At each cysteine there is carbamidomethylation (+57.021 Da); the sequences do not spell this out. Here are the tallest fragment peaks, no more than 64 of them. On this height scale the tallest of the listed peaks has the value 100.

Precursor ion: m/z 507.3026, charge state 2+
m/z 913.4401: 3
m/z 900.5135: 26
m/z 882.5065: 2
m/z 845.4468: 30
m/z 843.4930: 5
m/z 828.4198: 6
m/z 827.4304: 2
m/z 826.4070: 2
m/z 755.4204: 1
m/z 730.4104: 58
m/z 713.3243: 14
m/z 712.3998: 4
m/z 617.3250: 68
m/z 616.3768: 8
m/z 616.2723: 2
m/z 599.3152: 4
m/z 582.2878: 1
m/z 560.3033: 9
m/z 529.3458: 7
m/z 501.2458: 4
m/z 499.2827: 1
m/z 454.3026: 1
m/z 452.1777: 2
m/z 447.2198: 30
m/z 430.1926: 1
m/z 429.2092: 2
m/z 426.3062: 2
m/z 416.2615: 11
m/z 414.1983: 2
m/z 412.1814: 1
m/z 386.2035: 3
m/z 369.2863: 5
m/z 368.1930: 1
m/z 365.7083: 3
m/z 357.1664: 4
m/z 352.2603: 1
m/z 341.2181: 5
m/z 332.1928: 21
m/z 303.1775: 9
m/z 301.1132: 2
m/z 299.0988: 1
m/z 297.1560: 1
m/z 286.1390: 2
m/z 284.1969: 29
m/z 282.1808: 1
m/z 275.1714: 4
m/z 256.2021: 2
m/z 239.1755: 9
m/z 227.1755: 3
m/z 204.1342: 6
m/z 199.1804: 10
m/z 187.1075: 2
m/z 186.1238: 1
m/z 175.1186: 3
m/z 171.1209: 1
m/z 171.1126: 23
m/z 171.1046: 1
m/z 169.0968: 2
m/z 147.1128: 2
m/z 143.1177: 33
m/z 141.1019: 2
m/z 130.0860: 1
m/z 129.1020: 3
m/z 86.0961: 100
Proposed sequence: IGIIGLN[+0.9840]GAGK (confidence 0.99)
Elemental formula: C45H80N12O14 | Calculated monoisotopic mass: 1012.5917 Da | Share of listed intensity explained: 74% | Protein match: Energy-dependent translational throttle protein EttA (ettA, A0A246EX97) | Position in protein: 41-51 | Precursor neutral mass: 1012.591 Da | Stretches of unproven order: none
Interpreted peaks:
86.0961 imm L/I
617.3250 y7
730.4104 y8
143.1177 a2
447.2198 y5
284.1969 b3
900.5135 y10
171.1126 b2
332.1928 y4
199.1804 II-CO internal
560.3033 y6
204.1342 y2
341.2181 GIIG internal
843.4930 y9
275.1714 y3
365.7083 y8 2+
129.1020 y1-H2O
227.1755 II internal
147.1128 y1
426.3062 a5
256.2021 a3
301.1132 N[+0.9840]GAG internal
187.1075 y2-NH3
286.1390 GLN[+0.9840] internal
186.1238 y2-H2O
130.0860 y1-NH3
454.3026 b5
430.1926 y5-NH3

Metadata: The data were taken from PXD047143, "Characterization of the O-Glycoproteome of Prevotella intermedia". In terms of species, the sample is from Prevotella intermedia ATCC 25611 = DSM 20706. Sample conditions: strain: ATCC 25611. Peptides were produced with trypsin as the protease. Data were collected on Orbitrap Fusion Lumos.